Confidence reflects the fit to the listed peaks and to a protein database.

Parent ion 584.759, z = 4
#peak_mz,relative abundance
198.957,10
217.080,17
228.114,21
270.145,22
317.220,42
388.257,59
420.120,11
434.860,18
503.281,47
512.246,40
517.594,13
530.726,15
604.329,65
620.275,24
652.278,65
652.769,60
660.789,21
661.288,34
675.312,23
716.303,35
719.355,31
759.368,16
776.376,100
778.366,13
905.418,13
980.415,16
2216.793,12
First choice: (+26)-KDQGGYTM(ox)HQDQEGDTDAGLK (more likely than not) / (+26)-KDQGGYTMH(ox)QDQEGDTDAGLK (less likely)
These differ only in where the modification sits.
Observed mass: 2335.007 Da
Annotated peaks, taking the likeliest candidate: 776.376 = y(8), 604.329 = y(6), 652.278 = b(11)^2+, 388.257 = y(4), 503.281 = y(5), 317.220 = y(3), 512.246 = b(5), 716.303 = b(12)^2+, 719.355 = y(7), 675.312 = b(6), 270.145 = b(2), 228.114 = b(4)^2+, 217.080 = DT internal, 530.726 = b(9)^2+, 905.418 = y(9)

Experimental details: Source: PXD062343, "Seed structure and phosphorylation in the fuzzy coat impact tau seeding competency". Organism: Homo sapiens. In vitro kinase reaction (2.5 h, 30 °C); SDS-PAGE band excised, reduced, alkylated, in-gel trypsin digest; nano C18 LC (30 min gradient) on Orbitrap Exploris 480, DDA with HCD; phosphosite search with Proteome Discoverer. The protease here was trypsin. Instrument used: Orbitrap Exploris 480. Fragmentation used: HCD.